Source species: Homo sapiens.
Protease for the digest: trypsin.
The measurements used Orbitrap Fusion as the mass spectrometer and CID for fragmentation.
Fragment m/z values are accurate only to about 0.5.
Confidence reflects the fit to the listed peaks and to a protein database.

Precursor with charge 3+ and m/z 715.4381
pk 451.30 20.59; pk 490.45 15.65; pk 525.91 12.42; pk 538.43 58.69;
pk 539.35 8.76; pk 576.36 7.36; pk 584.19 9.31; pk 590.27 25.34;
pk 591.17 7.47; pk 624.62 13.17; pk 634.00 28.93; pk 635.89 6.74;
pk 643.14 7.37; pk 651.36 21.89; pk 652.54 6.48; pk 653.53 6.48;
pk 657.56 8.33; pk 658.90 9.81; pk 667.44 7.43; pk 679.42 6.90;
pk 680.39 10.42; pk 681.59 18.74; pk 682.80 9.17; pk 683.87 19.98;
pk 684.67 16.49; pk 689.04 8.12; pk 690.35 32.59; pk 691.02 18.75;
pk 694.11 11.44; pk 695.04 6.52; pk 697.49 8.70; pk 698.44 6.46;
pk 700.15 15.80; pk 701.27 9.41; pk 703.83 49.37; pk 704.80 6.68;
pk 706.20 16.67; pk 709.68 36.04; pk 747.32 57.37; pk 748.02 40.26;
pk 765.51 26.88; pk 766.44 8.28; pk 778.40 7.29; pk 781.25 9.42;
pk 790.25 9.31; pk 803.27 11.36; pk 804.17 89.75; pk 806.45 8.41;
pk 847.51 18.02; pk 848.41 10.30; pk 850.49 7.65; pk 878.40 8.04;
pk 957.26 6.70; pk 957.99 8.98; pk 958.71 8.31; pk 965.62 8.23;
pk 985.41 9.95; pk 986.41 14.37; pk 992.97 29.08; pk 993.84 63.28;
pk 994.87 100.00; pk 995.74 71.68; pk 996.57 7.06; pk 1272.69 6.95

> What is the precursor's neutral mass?
Neutral mass: 2143.292 Da; formula: (m/z − 1.00728) × 3.

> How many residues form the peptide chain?
It contains 11 residues.

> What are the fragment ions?
451.30 y1
490.45 b3++
525.91 b4++
538.43 y2
539.35 y2 isotope
590.27 b5++
634.00 b6++
651.36 y3
652.54 y3 isotope
681.59 b7-H2O++
690.35 b7++
747.32 b8++
765.51 y4
766.44 y4 isotope
804.17 b9++
847.51 b10++
850.49 b2
878.40 y5
965.62 y6

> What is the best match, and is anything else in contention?
- (+304.21)-K(+304.21)LEAESLNISK(+304.21)	very high

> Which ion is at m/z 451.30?
The peak at m/z 451.30 is assigned to y1, which represents the last residue (K), charge 1+.

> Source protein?
Nck-associated protein 5-like (NCKAP5L, Q9HCH0), residues 960 to 970.

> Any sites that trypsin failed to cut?
After K1; 1 in total.

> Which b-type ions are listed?
b2, b3, b4, b5, b6, b7, b8, b9 and b10.